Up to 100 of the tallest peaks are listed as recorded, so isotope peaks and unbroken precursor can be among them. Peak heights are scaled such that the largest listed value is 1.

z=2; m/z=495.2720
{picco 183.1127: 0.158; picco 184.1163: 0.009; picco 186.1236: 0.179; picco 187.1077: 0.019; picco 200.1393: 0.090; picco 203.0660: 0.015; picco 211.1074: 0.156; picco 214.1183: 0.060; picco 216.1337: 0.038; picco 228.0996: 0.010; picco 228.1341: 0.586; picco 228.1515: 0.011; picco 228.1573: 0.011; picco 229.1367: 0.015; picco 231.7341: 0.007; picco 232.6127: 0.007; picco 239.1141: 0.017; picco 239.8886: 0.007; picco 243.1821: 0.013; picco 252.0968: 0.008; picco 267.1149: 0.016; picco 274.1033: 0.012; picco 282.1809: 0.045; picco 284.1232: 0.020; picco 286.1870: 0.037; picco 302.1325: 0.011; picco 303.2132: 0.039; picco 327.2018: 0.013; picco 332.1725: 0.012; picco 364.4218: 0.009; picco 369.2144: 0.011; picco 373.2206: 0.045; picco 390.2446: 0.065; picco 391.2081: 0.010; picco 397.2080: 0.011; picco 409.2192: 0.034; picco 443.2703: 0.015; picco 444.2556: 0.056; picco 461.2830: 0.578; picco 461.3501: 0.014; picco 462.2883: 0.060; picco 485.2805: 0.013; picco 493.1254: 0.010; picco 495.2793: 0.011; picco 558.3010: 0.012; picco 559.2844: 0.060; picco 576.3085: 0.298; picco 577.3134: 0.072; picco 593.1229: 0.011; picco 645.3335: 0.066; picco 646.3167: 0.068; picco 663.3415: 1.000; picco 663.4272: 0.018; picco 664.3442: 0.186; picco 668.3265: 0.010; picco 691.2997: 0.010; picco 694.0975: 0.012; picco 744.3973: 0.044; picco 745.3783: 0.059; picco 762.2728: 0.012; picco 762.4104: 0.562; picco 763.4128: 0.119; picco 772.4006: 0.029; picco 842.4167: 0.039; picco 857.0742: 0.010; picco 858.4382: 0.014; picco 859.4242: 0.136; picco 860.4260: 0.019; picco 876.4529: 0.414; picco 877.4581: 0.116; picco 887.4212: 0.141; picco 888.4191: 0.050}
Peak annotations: 186.1236 is internal-NV-CO, 187.1077 is internal-VS, 200.1393 is a2, 203.0660 is internal-SD, 211.1074 is b2-NH3, 214.1183 is internal-NV, 216.1337 is internal-SK, 228.1341 is b2, 229.1367 is b2 M+1, 274.1033 is internal-SDA, 284.1232 is internal-VSD-H2O, 286.1870 is y2-NH3, 302.1325 is internal-VSD, 303.2132 is y2, 327.2018 is b3, 332.1725 is y6++, 373.2206 is y3-NH3, 390.2446 is y3, 397.2080 is b4-NH3, 443.2703 is y4-H2O, 444.2556 is y4-NH3, 461.2830 is y4, 462.2883 is y4 M+1, 558.3010 is y5-H2O, 559.2844 is y5-NH3, 576.3085 is y5, 577.3134 is y5 M+1, 645.3335 is y6-H2O, 646.3167 is y6-NH3, 663.3415 is y6, 664.3442 is y6 M+1, 744.3973 is y7-H2O, 745.3783 is y7-NH3, 762.4104 is y7, 763.4128 is y7 M+1, 858.4382 is y8-H2O, 859.4242 is y8-NH3, 860.4260 is y8-NH3 M+1, 876.4529 is y8, 877.4581 is y8 M+1
Candidate peptides:
1) INVSDASKR | 99%
Molecular formula: C40H72N14O15 | Calculated mass: 988.5302 Da | Bond coverage: 7 of 8 | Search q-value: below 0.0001 | Precursor neutral mass: 988.529 Da | Order not shown by the fragments: K8-R9

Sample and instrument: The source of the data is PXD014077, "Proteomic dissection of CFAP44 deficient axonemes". Species of origin: Leishmania mexicana MHOM/GT/2001/U1103. Experimental condition: strain: MHOM/GT/2001/U1103 Cas9 T7; material: flagellar skeletons (axonemes) of promastigotes; genotype: parental (Cas9 T7); extract: detergent- and salt-insoluble flagellar skeleton fraction. Digestion of the proteins employed trypsin. Mass spectrometer: Q Exactive. Fragmentation method: HCD.